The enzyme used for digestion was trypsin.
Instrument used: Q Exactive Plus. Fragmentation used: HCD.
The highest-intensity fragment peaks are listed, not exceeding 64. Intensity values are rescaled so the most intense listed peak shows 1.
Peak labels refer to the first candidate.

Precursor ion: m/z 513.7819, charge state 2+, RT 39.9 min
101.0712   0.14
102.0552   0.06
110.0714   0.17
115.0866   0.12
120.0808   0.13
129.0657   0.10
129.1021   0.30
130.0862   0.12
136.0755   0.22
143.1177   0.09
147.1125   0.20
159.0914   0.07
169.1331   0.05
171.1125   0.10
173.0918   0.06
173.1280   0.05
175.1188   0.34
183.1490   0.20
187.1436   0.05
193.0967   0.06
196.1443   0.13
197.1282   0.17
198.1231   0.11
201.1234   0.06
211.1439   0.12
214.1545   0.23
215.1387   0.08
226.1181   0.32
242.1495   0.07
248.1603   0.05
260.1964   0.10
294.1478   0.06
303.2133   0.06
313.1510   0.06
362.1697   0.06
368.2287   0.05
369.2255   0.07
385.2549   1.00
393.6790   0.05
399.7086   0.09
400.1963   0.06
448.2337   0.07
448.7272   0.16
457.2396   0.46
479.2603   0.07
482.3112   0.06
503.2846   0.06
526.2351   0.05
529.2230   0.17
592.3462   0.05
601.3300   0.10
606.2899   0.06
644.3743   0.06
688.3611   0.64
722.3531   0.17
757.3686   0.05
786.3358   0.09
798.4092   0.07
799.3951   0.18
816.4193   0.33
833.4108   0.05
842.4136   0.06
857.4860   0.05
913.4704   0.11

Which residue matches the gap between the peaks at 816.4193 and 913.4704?
The gap comes to 97.0511. The residue that fits is proline (P), residue mass 97.0528.

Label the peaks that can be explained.
101.07 (imm. Q), 175.12 (y1), 183.15 (a2), 198.12 (int PQ-CO), 211.14 (b2), 226.12 (int PQ), 313.15 (int PQS), 368.23 (y3-NH3), 385.25 (y3), 399.71 (y7-H2O++), 400.20 (y7-NH3++), 448.23 (y8-H2O++), 448.73 (y8-NH3++), 457.24 (y8++), 529.22 (int PQSTD), 601.33 (y5), 688.36 (y6), 798.41 (y7-H2O), 799.40 (y7-NH3), 816.42 (y7), 913.47 (y8)

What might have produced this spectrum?
LPQSTDPLR
Confidence in the match: 0.99